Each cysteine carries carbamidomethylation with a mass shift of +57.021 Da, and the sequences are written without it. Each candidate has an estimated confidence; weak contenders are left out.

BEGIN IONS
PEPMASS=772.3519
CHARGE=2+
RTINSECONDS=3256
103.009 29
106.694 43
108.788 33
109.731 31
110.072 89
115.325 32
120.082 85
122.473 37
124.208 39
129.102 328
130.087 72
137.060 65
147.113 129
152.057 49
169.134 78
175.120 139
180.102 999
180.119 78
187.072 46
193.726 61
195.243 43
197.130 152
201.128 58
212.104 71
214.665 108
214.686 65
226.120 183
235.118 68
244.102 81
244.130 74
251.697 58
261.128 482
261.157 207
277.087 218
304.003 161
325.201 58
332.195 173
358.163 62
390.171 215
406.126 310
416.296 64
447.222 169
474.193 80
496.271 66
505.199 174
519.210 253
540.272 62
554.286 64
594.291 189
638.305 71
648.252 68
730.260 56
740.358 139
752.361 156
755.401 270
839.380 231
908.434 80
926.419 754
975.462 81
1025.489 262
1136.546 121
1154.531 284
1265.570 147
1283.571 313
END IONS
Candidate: IM(ox)EEVSSGTFDANK
Est. probability: 99%
Modified residues: oxidation on M2
Monoisotopic mass: 1542.6872 Da
Bond coverage: 10 of 13
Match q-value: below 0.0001
Matched peaks:
  120.082 imm. F
  129.102 y1-18
  130.087 y1-17
  147.113 y1
  187.072 internal-DA
  197.130 b2-64
  244.130 y2-17
  261.128 b2
  261.157 y2
  277.087 internal-M(ox)E
  332.195 y3
  358.163 internal-EEV
  390.171 b3
  447.222 y4
  505.199 internal-M(ox)EEV
  519.210 b4
  554.286 b5-64
  594.291 y5
  740.358 precursor-64^2
  752.361 y7
  926.419 y9
  1025.489 y10
  1154.531 y11
  1265.570 y12-18

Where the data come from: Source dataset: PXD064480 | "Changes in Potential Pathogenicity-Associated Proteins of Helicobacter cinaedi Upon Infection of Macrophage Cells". This sample is of Helicobacter cinaedi CCUG 18818 = ATCC BAA-847 origin. Bacterial cells lysed in SDS/urea, reduced with DTT, alkylated with iodoacetamide, trypsin digested, StageTip desalted; nanoLC on 50 cm C18 column, Q Exactive HF-X DDA top-15 HCD; Mascot and X! Tandem search. Sample details: strain: ATCC BAA-847. Proteolysis: trypsin.